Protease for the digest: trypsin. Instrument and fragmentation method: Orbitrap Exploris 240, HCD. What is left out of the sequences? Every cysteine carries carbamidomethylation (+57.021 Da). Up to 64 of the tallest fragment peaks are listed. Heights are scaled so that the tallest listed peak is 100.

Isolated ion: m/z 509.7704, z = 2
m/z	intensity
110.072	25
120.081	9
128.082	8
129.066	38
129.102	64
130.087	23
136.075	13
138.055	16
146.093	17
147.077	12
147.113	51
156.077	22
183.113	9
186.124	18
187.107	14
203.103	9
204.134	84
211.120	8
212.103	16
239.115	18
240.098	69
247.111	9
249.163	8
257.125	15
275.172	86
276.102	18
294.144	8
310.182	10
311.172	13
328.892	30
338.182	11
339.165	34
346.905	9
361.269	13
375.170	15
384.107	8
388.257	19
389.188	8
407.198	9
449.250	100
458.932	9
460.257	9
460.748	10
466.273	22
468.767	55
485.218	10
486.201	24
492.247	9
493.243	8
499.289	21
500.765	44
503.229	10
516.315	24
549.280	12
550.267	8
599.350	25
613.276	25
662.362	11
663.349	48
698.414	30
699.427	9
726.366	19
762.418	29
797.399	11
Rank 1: QQVM(ox)QIAGK [99%]
Modified residues: oxidation on M4; Calculated mass: 1017.5277 Da; Intensity explained: 61%; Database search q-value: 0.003
Peak labels:
110.072	25	?
120.081	9	?
128.082	8	?
129.066	38	internal AG
129.102	64	y1-H2O
130.087	23	y1-NH3
136.075	13	?
138.055	16	?
146.093	17	?
147.077	12	?
147.113	51	y1
156.077	22	?
183.113	9	?
186.124	18	y2-H2O
187.107	14	y2-NH3
203.103	9	?
204.134	84	y2
211.120	8	?
212.103	16	?
239.115	18	b2-H2O
240.098	69	b2-NH3
247.111	9	internal VM(ox)
249.163	8	?
257.125	15	b2
275.172	86	y3
276.102	18	internal M(ox)Q
294.144	8	?
310.182	10	?
311.172	13	?
328.892	30	?
338.182	11	b3-H2O
339.165	34	b3-NH3
346.905	9	?
361.269	13	?
375.170	15	internal QVM(ox)
384.107	8	?
388.257	19	y4
389.188	8	internal M(ox)QI
407.198	9	?
449.250	100	?
458.932	9	?
460.257	9	?
460.748	10	?
466.273	22	?
468.767	55	?
485.218	10	b4-H2O
486.201	24	b4-NH3
492.247	9	?
493.243	8	?
499.289	21	y5-NH3
500.765	44	p-H2O++
503.229	10	b4
516.315	24	y5
549.280	12	?
550.267	8	?
599.350	25	y6-CH4SO
613.276	25	b5-H2O
662.362	11	?
663.349	48	y6
698.414	30	?
699.427	9	?
726.366	19	b6-H2O
762.418	29	y7
797.399	11	b7-H2O